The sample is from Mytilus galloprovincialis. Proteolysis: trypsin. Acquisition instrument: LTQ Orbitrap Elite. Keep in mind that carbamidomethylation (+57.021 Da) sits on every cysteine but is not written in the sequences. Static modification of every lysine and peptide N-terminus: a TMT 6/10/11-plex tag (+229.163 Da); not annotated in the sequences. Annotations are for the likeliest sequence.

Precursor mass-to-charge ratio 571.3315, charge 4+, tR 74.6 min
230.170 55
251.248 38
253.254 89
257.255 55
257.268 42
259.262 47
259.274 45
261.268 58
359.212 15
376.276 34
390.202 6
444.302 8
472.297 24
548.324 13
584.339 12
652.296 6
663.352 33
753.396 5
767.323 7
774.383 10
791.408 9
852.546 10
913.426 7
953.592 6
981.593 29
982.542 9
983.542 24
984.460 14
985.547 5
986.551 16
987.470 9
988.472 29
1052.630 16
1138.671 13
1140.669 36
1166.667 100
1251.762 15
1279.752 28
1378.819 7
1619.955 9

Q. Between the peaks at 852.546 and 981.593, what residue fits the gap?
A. They sit 129.047 apart, and that matches glutamate (E) (residue mass 129.043).

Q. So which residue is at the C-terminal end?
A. It is lysine (K).

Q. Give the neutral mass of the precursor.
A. 2281.297 Da, where the mass equals 4 times (m/z − 1.00728).

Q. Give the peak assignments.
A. y1 +K at 376.276, y3 +GD at 548.324, y4 +N[Deamidated] at 663.352, y5 +Q at 791.408, b3 +KQH at 852.546, b4 +E at 981.593, b5 +A at 1052.630, b6 +N at 1166.667, b7 +I at 1279.752, b8 +V at 1378.819, b10 +LQ at 1619.955, y5-17 at 774.383, y7-18 at 985.547, a4 at 953.592, a6 at 1138.671, a7 at 1251.762, intact tag at 230.170

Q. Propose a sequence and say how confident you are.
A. KQHEANIVLQN[Deamidated]GDK
Reliability: very high

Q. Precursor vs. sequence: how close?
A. The mass error is -1.3 ppm, as the calculated m/z is 571.3322.

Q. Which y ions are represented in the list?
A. y1, y3, y4 and y5.

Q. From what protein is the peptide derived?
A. Vitellinogen open beta-sheet domain-containing protein (MGAL_10B011716, A0A8B6HL13), residues 2468 to 2481 (shared; other genes: 1).

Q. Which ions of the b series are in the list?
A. b3, b4, b5, b6, b7, b8 and b10.